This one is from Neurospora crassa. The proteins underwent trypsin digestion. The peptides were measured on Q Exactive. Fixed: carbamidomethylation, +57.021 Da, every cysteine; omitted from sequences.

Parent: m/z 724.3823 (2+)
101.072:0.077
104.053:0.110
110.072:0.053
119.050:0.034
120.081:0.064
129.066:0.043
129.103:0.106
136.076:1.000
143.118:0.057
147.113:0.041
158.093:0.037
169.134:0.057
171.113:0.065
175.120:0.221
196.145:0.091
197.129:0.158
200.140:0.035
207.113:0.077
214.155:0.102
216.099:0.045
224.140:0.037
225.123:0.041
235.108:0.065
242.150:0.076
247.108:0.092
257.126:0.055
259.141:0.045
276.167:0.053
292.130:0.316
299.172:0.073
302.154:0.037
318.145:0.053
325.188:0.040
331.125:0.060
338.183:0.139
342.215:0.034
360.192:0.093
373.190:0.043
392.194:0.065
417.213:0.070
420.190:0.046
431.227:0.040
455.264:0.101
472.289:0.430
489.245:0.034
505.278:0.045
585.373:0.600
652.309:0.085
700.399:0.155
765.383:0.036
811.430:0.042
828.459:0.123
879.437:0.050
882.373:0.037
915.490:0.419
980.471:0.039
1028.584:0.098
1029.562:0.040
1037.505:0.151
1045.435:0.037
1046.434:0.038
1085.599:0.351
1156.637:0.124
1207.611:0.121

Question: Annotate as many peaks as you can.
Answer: 136.08 imm Y, 585.37 y(5), 472.29 y(4), 915.49 y(8), 1085.60 y(10), 292.13 b(3), 175.12 y(1), 197.13 int(PV), 700.40 y(6), 1156.64 y(11), 828.46 y(7), 455.26 y(4)-NH3, 1028.58 y(9), 207.11 int(AY-CO), 101.07 a(2), 242.15 int(AGL), 235.11 int(AY), 171.11 int(GL), 392.19 a(5), 331.13 int(SQD), 143.12 int(GL-CO), 169.13 int(PV-CO), 276.17 y(2), 420.19 b(5), 259.14 y(2)-NH3, 216.10 int(SQ), 129.07 b(2), 811.43 y(7)-NH3, 158.09 y(1)-NH3

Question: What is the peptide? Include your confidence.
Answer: GAYAGLSQDLPVTR
Estimated confidence: 99%
Could also be: none found